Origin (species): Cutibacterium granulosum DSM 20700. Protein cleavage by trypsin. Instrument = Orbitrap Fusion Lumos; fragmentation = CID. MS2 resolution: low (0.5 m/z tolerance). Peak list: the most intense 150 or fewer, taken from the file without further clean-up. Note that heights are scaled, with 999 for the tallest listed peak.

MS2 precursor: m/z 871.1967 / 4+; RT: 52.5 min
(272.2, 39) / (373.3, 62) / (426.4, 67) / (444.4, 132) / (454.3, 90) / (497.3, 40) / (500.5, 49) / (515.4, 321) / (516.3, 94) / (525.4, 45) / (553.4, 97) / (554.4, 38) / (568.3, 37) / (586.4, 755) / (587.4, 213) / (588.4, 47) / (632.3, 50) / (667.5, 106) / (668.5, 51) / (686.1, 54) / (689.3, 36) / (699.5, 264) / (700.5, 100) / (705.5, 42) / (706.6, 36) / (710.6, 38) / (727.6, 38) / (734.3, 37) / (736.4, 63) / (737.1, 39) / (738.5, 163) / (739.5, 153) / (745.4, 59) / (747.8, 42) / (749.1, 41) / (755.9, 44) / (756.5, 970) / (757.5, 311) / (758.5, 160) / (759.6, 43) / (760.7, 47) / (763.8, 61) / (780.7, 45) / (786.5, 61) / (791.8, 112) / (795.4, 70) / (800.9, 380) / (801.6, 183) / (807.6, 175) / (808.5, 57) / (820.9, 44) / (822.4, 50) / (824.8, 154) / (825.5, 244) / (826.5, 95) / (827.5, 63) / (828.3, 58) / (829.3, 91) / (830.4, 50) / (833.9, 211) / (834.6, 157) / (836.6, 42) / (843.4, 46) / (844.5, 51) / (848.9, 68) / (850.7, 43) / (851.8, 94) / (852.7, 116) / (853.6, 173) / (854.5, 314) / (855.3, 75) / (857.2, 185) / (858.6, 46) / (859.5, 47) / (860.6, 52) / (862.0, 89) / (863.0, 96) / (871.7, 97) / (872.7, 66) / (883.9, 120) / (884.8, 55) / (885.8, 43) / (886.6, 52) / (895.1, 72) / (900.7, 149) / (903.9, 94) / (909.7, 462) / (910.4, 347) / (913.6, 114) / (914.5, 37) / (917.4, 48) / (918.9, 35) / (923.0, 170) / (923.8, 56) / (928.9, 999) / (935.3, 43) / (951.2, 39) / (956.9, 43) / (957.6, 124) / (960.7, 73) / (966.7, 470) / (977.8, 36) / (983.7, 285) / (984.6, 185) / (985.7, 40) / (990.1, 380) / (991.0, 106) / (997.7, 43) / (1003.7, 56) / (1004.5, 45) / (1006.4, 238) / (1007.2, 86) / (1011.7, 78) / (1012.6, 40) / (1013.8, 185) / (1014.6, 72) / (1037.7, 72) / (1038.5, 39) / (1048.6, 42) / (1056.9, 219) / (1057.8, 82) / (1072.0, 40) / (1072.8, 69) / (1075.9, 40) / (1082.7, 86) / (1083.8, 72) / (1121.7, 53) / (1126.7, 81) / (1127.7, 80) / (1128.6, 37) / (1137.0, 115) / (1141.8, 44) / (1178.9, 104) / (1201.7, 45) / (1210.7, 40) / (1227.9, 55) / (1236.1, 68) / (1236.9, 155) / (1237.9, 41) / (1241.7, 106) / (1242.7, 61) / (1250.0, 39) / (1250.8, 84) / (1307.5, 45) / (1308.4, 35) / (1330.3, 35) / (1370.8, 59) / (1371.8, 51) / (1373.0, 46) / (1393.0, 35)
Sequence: RTPVVNASWDDETGQIVHHEQVNLGIAAATPR
ID confidence: 99%
Calculated monoisotopic mass: 3480.7498 Da; Precursor error: +2.3 ppm; Bonds covered: 21 of 31; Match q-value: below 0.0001
Fragment ions: 272.2 = y2, 373.3 = y3, 444.4 = y4, 454.3 = b4, 515.4 = y5, 516.3 = y5 M+1, 553.4 = b5, 554.4 = b5 M+1, 568.3 = y6-H2O, 586.4 = y6, 587.4 = y6 M+1, 667.5 = b6, 668.5 = b6 M+1, 699.5 = y7, 700.5 = y7 M+1, 738.5 = b7, 756.5 = y8, 757.5 = y8 M+1, 800.9 = b21³⁺, 824.8 = y23³⁺, 825.5 = b8, 826.5 = b8 M+1, 857.2 = y16²⁺, 909.7 = b24³⁺, 913.6 = y17²⁺, 928.9 = b25³⁺, 983.7 = y10, 984.6 = y10 M+1, 990.1 = b27³⁺, 1006.4 = y19²⁺, 1011.7 = b9, 1012.6 = b9 M+1, 1013.8 = b28³⁺, 1056.9 = y20²⁺, 1082.7 = y11, 1083.8 = y11 M+1, 1126.7 = b10, 1178.9 = y22²⁺, 1210.7 = y12, 1236.1 = y23²⁺